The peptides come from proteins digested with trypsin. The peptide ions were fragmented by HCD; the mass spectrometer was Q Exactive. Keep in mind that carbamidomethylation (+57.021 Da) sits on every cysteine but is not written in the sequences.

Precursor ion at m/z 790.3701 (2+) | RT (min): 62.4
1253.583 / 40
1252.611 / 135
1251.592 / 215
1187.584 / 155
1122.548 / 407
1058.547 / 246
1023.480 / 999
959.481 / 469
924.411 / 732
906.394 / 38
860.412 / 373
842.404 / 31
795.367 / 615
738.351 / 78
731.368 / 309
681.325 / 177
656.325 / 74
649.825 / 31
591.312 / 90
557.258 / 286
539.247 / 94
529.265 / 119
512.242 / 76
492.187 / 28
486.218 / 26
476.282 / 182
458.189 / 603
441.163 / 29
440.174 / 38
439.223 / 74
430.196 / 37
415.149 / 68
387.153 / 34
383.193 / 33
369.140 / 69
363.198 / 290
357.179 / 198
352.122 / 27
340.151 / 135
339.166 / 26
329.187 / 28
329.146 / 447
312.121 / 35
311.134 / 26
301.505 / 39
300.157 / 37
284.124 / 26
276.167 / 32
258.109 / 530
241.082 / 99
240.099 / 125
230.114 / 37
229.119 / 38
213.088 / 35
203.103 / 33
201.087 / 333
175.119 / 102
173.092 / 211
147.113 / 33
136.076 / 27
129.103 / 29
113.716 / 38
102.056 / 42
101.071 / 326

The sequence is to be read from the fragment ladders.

Precursor: m/z 790.3701; charge: 2+; neutral mass: 1578.726 Da.

y series, C-terminal end first, starting from the mass of water plus a proton (19.018):
y1 175.119: +156.101 = R
y2 276.167: +101.048 = T
y3 363.198: +87.031 = S
y4 476.282: +113.084 = L/I
y5 591.312: +115.030 = D
y6 738.351: +147.039 = M(+15.99)
y7 795.367: +57.016 = G
y8 924.411: +129.044 = E
y9 1023.480: +99.069 = V
y10 1122.548: +99.068 = V
y11 1251.592: +129.044 = E
How far from the last y ion to MH+? 328.14 = an unassigned stretch

b ions: N-terminus first, starting mass one proton (1.007):
b2 201.087: +200.080 = a gap that could be A + E
b3 329.146: +128.059 = Q
b4 458.189: +129.043 = E
b5 557.258: +99.069 = V
b6 656.325: +99.067 = V

Result: [200.080 Da]QEVVEGM[Oxidation]DLSTR, incomplete where a mass is shown. Leu and Ile weigh the same, so both are written L.

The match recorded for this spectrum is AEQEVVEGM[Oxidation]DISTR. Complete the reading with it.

200.080 = AE (calculated 200.080)
Peptide mass: 1578.720 Da (calculated).

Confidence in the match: firm
Fragment ions:
1023.48  y9
924.41  y8
795.37  y7
458.19  b4
258.11  int(EQ)
959.48  y9-CH4SO
329.15  b3
1122.55  y10
860.41  y8-CH4SO
201.09  b2
101.07  imm(Q)
731.37  y7-CH4SO
363.20  y3
557.26  b5
1058.55  y10-CH4SO
1251.59  y11
173.09  a2
357.18  int(QEV)
476.28  y4
681.33  y12-H2O++
240.10  int(EQ-H2O)
529.27  a5
175.12  y1
539.25  b5-H2O
591.31  y5
738.35  y6
512.24  y9++
656.33  b6
369.14  int(EQE-H2O)
102.06  imm(E)
906.39  y8-H2O
440.17  b4-H2O
229.12  int(EV)
430.20  a4
230.11  int(EQ-CO)
312.12  b3-NH3
387.15  int(EQE)
276.17  y2
441.16  b4-NH3
486.22  int(EQEV)
339.17  int(QEV-H2O)
311.13  b3-H2O